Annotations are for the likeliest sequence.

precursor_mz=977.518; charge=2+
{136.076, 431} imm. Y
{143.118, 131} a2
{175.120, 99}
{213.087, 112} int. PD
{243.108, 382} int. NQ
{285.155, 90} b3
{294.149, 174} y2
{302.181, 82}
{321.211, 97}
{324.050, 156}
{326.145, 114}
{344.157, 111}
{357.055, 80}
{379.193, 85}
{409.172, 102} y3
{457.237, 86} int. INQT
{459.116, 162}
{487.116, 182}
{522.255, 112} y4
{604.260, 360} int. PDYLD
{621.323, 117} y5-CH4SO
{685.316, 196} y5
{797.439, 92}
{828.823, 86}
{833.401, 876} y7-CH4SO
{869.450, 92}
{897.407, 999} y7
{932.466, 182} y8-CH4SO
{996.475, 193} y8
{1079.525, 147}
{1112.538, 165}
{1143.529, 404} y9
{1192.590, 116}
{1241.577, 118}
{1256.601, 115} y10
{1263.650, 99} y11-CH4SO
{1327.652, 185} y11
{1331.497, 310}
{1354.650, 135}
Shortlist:
* GINQTLALFVPDYLDM[Oxidation]K (probable)
Formula: C89H140N20O27S
Calculated monoisotopic mass: 1952.9918 Da
Bonds covered: 10 of 16
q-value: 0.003
From protein: Mitochondrial acidic protein MAM33 (SMACR_06428, A0A8S8ZDT6)
Protein's organism: Sordaria macrospora

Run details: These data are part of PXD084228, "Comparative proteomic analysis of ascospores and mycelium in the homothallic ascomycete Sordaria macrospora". The sample was obtained from Sordaria macrospora. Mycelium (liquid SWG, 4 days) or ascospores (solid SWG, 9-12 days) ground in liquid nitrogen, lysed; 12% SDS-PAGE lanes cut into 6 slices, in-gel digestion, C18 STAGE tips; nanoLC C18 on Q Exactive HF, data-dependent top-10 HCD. Experimental condition: genotype: wild type; medium: SWG medium. Peptides were produced with trypsin as the protease. Peptides were fragmented with HCD and the spectra were recorded on Q Exactive HF.